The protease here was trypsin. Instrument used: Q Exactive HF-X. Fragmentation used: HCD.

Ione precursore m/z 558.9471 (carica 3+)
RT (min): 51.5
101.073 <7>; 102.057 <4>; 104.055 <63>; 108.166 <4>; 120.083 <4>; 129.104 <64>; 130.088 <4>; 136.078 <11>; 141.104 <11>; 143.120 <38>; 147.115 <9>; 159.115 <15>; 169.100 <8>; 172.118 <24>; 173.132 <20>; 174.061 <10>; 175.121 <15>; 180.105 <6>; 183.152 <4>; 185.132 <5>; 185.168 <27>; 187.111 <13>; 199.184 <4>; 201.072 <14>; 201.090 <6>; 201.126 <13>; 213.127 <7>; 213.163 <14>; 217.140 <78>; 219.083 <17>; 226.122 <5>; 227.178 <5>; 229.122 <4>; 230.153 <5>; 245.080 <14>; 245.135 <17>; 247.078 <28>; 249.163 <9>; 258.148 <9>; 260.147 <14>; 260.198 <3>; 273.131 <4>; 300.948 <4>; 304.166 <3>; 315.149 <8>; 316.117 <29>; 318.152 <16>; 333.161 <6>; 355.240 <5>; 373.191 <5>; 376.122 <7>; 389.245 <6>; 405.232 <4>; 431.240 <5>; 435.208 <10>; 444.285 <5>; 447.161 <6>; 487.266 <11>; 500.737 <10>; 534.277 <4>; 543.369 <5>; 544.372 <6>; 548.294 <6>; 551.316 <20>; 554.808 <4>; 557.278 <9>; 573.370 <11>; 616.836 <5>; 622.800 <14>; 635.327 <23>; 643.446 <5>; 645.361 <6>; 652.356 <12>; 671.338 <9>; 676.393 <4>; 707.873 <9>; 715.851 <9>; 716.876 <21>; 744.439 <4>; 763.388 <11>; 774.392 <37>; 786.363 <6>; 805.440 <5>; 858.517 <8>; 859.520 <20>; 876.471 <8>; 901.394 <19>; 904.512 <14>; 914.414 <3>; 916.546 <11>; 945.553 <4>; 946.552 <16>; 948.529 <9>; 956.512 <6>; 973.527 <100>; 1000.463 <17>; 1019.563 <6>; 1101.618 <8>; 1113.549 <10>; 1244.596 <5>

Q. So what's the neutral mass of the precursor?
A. 1673.819 Da [(m/z − 1.00728) × 3].

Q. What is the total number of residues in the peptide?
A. It contains 14 residues.

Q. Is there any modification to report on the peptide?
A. The answer is no.

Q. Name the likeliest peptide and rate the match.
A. MISVMLVDDHEMVR
Confidence: confident
Alternative assignments: none

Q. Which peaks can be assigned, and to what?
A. 102.057 (immonium E), 104.055 (immonium M), 175.121 (y1), 217.140 (a2), 245.135 (b2), 318.152 (internal-SVM), 405.232 (y3), 431.240 (b4), 500.737 (y8++), 534.277 (y4), 557.278 (y9++), 622.800 (y10++), 671.338 (y5), 715.851 (y12++), 763.388 (y13-H2O++), 786.363 (y6), 901.394 (y7), 1000.463 (y8), 1113.549 (y9), 1244.596 (y10)

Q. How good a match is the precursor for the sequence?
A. The calculated m/z comes out at 558.9386, for an error of +15.2 ppm.